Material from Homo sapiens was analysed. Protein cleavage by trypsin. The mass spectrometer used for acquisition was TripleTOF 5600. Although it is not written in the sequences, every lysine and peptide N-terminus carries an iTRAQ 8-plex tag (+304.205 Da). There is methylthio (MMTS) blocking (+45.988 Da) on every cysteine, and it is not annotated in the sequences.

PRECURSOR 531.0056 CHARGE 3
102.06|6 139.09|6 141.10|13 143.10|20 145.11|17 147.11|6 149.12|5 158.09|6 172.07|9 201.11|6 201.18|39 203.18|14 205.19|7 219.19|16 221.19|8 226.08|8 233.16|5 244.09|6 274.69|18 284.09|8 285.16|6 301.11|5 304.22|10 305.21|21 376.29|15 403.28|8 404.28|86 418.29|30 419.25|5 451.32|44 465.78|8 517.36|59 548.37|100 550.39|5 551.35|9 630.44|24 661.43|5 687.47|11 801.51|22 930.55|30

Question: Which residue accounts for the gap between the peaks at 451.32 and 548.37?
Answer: The residue matching the gap of 97.05 is proline (P), residue mass 97.05.

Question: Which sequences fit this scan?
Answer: VILGNELPK, 99%

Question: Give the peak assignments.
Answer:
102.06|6[?] 139.09|6[?] 141.10|13[?] 143.10|20[?] 145.11|17[?] 147.11|6[?] 149.12|5[?] 158.09|6[?] 172.07|9[GN internal] 201.11|6[?] 201.18|39[?] 203.18|14[?] 205.19|7[?] 219.19|16[?] 221.19|8[?] 226.08|8[NE-H2O internal] 233.16|5[?] 244.09|6[NE internal] 274.69|18[y(2)^2+] 284.09|8[?] 285.16|6[?] 301.11|5[GNE internal] 304.22|10[?] 305.21|21[cleaved tag] 376.29|15[a(1)] 403.28|8[?] 404.28|86[b(1)] 418.29|30[?] 419.25|5[?] 451.32|44[y(1)] 465.78|8[?] 517.36|59[b(2)] 548.37|100[y(2)] 550.39|5[?] 551.35|9[?] 630.44|24[b(3)] 661.43|5[?] 687.47|11[b(4)] 801.51|22[b(5)] 930.55|30[b(6)]

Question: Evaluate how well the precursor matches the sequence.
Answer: Calc. m/z 531.0061, error -1.0 ppm.

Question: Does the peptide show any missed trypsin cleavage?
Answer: No missed cleavages.

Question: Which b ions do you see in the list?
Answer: b1, b2, b3, b4, b5 and b6.

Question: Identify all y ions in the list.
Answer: y1 and y2.